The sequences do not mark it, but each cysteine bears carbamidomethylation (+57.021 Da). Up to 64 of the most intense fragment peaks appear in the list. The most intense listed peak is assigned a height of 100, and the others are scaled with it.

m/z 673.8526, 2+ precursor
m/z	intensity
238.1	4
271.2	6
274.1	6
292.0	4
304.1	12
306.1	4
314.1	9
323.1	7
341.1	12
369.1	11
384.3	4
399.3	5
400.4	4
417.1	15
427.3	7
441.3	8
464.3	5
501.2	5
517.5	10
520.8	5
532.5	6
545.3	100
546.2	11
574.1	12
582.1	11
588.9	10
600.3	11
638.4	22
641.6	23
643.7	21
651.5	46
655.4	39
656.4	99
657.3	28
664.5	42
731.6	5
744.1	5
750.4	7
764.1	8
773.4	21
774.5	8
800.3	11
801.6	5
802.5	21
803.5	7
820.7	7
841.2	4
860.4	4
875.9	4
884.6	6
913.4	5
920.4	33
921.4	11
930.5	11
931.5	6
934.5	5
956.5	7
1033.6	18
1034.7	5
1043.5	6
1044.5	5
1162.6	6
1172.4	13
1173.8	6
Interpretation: ALELM[+15.9949]EVQLER
Assignment confidence: 99%
Calculated mass: 1345.6912 Da; Bonds covered: 9 of 10; Residues the ladder does not order: E6-V7
Peak labels:
304.1,y2
314.1,b3
417.1,y3
427.3,b4
517.5,y8++
545.3,y4
546.2,y4 13C
574.1,b5
582.1,y9++
638.4,y10++
664.5,parent-H2O++
773.4,y6
774.5,y6 13C
802.5,b7
803.5,b7 13C
913.4,b8-NH3
920.4,y7
921.4,y7 13C
930.5,b8
931.5,b8 13C
1033.6,y8
1034.7,y8 13C
1043.5,b9
1044.5,b9 13C
1162.6,y9
1172.4,b10

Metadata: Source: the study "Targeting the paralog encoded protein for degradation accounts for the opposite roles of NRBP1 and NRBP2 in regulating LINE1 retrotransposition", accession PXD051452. The sample is from Homo sapiens. The peptides come from proteins digested with trypsin. Expect fragment mass errors of up to 0.5 m/z.